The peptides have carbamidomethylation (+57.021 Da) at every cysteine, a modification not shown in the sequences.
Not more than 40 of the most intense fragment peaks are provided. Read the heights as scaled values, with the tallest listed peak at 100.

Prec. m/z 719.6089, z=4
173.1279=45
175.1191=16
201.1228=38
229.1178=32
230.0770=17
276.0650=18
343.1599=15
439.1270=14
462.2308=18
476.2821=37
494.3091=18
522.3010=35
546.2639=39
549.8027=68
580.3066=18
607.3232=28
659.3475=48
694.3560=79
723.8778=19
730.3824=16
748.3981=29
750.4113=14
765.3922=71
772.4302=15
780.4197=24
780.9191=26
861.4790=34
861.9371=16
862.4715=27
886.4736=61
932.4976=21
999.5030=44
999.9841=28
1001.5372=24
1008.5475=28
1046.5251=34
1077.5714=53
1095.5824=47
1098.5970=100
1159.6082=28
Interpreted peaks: 175.1191 = y1, 476.2821 = y4, 607.3232 = y5, 694.3560 = y6, 765.3922 = y7, 723.8778 = b12 2+, 780.4197 = b13 2+, 343.1599 = int. LND, 439.1270 = int. YCD, 780.9191 = b13 2+ isotope
Potential peptides:
1. IKEETLNDKVEFLYCDLASMTSIR, probable, 90%
Theoretical neutral mass: 2874.4143 Da; Bonds covered: 7 of 23; Protein: Polyprenol dehydrogenase (DHRSX, Q8N5I4); Species: Homo sapiens
Looks chimeric with: ERFSPLTTNLINLLAENGR (3+, m/z 720.06): 546.2639 = y5, 659.3475 = y6, 772.4302 = y7, 886.4736 = y8, 1046.5251 = b9, 1159.6082 = b10

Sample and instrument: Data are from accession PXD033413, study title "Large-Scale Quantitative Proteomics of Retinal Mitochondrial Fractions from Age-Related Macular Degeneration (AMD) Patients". This one is from Homo sapiens. Conditions of this sample: material: retinal pigment epithelium, organelle-enriched fraction; clinical group: early AMD (Minnesota Grading System stage 2). The peptides come from proteins digested with trypsin. Measurements were performed with Orbitrap Fusion Lumos as the instrument.